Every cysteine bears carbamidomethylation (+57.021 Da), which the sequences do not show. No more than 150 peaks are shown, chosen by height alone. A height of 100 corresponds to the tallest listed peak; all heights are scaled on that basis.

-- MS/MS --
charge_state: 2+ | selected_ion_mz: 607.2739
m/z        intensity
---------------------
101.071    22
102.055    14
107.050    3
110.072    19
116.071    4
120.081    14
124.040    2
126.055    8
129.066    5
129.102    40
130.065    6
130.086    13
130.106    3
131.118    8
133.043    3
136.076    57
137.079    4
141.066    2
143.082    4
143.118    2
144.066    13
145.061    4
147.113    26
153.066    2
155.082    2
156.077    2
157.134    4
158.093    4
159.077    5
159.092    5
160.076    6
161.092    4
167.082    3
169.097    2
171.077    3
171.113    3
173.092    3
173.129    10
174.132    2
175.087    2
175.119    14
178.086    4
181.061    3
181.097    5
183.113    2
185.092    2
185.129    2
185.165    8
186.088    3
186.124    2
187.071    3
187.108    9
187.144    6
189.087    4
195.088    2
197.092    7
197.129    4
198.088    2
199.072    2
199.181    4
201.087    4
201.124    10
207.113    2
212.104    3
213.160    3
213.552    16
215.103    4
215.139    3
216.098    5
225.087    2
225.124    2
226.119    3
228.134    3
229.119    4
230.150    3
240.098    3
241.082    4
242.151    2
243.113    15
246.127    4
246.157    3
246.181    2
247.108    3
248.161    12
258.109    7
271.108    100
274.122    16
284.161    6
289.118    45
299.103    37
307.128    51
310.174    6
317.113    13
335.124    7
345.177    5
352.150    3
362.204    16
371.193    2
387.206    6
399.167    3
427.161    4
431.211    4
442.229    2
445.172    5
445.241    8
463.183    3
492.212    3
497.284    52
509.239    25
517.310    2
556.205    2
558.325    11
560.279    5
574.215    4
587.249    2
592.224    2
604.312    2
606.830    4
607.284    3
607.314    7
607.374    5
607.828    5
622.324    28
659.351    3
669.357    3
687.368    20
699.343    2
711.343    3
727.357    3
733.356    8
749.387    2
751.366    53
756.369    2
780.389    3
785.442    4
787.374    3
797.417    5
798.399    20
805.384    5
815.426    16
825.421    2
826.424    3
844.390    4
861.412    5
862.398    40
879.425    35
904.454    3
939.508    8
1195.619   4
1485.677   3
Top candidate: (ac)-EYQELM(ox)NTK
Confidence in the match: 65%
Fragment annotation: 101.071 (imm. Q) | 102.055 (imm. E) | 129.102 (y1-H2O) | 130.086 (y1-NH3) | 130.106 (y1-H2O M+1) | 136.076 (imm. Y) | 137.079 (imm. Y M+1) | 144.066 (a1) | 147.113 (y1) | 230.150 (y2-H2O) | 248.161 (y2) | 307.128 (a2) | 317.113 (b2-H2O) | 335.124 (b2) | 345.177 (y3-NH3) | 362.204 (y3) | 371.193 (internal-QEL) | 431.211 (y7-H2O++) | 445.172 (b3-H2O) | 445.241 (y4-CH4SO) | 463.183 (b3) | 492.212 (y4-NH3) | 509.239 (y4) | 558.325 (y5-CH4SO) | 574.215 (b4-H2O) | 592.224 (b4) | 604.312 (y5-H2O) | 622.324 (y5) | 687.368 (y6-CH4SO) | 733.356 (y6-H2O) | 751.366 (y6) | 815.426 (y7-CH4SO) | 861.412 (y7-H2O) | 862.398 (y7-NH3) | 879.425 (y7)

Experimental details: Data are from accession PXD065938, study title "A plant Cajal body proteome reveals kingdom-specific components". The sample analysed here came from Nicotiana benthamiana. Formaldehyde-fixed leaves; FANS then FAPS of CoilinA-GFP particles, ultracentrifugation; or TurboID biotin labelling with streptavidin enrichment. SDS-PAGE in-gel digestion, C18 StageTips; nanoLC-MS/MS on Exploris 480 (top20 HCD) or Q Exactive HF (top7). The proteins underwent trypsin digestion. Charge deconvolution was applied to those fragments whose charge was readable.